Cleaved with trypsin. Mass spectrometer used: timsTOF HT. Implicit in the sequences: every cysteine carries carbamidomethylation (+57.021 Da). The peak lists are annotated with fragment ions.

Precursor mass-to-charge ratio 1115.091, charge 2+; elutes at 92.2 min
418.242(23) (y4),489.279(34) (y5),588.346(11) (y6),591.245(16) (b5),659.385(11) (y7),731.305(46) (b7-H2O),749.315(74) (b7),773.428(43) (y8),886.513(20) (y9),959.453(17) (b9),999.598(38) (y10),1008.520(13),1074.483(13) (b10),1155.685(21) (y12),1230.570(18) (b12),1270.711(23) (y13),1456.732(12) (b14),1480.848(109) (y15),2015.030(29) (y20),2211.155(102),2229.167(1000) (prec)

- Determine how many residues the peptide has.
  Peptide length = 22 residues.

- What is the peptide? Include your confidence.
    ITCTN(+0.98)GTPIDGVLINAVASVGR | very likely

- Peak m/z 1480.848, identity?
  mz=1480.848; ion=y15; description=the last 15 residues (PIDGVLINAVASVGR), charge 1+

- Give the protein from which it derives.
  Tail fiber protein (A0A6M4B9N9, Pseudomonas phage), residues 110 to 131.